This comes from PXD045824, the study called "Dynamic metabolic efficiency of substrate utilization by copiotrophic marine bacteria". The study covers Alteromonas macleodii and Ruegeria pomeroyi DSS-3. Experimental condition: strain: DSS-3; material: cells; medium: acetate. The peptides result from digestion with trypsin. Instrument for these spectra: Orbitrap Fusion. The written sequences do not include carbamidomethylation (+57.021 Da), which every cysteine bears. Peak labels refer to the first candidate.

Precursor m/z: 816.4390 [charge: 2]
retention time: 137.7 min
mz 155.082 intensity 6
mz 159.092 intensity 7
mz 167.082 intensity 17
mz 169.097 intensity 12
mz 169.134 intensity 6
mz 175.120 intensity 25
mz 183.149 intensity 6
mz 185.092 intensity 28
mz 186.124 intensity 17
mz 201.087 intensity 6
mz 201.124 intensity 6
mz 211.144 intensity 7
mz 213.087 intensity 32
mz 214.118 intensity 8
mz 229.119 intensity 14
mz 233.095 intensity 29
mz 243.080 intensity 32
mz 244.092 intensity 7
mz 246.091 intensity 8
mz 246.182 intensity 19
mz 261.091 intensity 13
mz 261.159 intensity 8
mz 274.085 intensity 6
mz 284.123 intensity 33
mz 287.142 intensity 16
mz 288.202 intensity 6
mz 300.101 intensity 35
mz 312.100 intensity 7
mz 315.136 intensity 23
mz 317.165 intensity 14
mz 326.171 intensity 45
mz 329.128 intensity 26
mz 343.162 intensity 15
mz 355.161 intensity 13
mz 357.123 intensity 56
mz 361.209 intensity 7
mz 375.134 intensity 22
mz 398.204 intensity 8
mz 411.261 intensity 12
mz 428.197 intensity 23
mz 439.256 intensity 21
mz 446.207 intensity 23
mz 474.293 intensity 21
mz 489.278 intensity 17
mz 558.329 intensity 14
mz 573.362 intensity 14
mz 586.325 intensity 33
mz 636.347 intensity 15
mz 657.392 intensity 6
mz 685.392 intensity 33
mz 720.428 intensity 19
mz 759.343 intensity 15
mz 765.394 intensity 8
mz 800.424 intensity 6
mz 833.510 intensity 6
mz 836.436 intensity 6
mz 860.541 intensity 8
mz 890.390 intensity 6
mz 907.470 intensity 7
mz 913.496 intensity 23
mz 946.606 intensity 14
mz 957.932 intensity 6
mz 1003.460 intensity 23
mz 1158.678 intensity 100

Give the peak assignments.
246.18 y2 +VK | 361.21 y3 +D | 474.29 y4 +I | 573.36 y5 +V | 720.43 y6 +F | 833.51 y7 +L | 946.61 y8 +L | 1158.68 y10 +PD | 261.09 b2 +EM | 375.13 b4 +GG | 243.08 b2-H2O | 300.10 b3-H2O | 357.12 b4-H2O | 233.10 a2 | 214.12 internal GGV | 246.09 internal MGG | 326.17 internal PDL | 439.26 internal PDLL | 586.33 internal PDLLF | 685.39 internal PDLLFV

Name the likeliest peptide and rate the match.
EMGGVPDLLFVIDVK
Conf.: 99%

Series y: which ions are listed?
y2, y3, y4, y5, y6, y7, y8 and y10.

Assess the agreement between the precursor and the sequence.
Theoretical m/z 816.4393; mass error -0.4 ppm.